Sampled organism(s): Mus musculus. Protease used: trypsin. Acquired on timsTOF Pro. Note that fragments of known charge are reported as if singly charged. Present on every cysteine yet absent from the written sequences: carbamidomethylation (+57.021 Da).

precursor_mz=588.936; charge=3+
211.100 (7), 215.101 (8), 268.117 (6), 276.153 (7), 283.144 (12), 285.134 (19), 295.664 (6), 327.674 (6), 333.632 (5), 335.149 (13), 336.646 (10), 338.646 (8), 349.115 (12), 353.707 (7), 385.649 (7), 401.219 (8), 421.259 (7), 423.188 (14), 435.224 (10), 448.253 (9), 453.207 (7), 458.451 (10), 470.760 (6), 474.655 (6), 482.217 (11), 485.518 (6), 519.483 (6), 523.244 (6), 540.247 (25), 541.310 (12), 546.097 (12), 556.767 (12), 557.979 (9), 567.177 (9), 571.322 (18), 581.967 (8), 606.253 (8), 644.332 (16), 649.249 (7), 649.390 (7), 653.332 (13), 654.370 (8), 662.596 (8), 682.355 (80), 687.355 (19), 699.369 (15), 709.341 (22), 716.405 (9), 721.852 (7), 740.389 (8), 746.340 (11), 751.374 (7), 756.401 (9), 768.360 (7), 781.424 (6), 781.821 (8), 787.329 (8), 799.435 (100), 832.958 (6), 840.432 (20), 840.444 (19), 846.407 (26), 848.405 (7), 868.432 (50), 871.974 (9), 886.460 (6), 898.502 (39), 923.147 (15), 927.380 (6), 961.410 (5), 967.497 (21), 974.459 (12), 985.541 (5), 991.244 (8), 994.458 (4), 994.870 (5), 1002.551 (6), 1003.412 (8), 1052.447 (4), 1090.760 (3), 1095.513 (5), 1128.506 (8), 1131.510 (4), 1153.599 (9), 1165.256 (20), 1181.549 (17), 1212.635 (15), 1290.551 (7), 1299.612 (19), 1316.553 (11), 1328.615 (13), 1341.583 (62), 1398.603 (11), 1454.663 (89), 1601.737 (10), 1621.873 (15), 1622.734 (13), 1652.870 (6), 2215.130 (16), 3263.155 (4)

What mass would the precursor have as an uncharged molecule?
1763.786 Da, which is the difference m/z − 1.00728 multiplied by 3.

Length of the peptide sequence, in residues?
13 residues in total.

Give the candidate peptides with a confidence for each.
YFLCSTFHNLFCR [99%]

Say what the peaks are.
283.144: a2 | 335.149: y2 | 482.217: y3 | 709.341: y5 | 787.329: b12-NH3^2 | 846.407: y6 | 1181.549: y9 | 1341.583: y10 | 1454.663: y11 | 1601.737: y12

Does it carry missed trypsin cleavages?
No missed sites.

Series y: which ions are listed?
y2, y3, y5, y6, y9, y10, y11 and y12.

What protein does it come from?
F-box only protein 15 (Fbxo15, Q9QZN0), residues 294 to 306.

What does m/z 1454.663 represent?
mz=1454.663; ion=y11; description=the last 11 residues (LCSTFHNLFCR), charge 1+